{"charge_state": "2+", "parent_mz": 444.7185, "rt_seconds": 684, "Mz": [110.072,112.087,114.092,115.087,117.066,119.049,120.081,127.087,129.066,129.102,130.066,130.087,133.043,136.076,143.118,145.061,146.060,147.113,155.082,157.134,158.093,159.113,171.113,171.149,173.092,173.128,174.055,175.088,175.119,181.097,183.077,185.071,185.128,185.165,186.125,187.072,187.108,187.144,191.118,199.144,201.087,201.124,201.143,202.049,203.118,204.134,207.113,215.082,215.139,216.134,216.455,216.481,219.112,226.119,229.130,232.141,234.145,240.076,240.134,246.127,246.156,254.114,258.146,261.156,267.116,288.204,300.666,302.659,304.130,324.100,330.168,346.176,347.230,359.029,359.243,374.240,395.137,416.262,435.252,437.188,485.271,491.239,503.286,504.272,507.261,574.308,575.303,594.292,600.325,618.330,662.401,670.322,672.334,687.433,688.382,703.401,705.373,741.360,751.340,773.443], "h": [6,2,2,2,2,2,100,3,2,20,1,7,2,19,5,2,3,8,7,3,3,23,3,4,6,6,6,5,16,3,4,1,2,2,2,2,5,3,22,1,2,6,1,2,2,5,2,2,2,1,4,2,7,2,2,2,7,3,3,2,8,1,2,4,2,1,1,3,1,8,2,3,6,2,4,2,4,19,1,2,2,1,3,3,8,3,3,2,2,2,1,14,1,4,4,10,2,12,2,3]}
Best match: FAYC[Carbamidomethyl]LSK (high)
Calculated monoisotopic mass: 887.4211 Da; Precursor mass error: +1.5 ppm; Share of listed intensity explained: 45%; Bonds covered: 6 of 6; Species: Brachypodium distachyon; Observed mass: 887.422 Da
Peak annotations:
- immonium F, 120.08
- y1-18, 129.10
- y1-17, 130.09
- immonium C(cam), 133.04
- immonium Y, 136.08
- y1, 147.11
- a2, 191.12
- y2-18, 216.13
- b2, 219.11
- y2, 234.15
- y3, 347.23
- int. AYC[Carbamidomethyl], 395.14
- int. YC[Carbamidomethyl]L, 437.19
- y4, 507.26
- y5, 670.32
- y6, 741.36

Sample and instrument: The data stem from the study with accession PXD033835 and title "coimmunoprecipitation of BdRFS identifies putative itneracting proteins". Species: Brachypodium distachyon. Sample details: material: leaf; health: healthy; extract: co-immunoprecipitation eluate, in-gel trypsin digest. Proteolysis: trypsin. For these measurements the instrument was Q Exactive HF and fragmentation was done by HCD.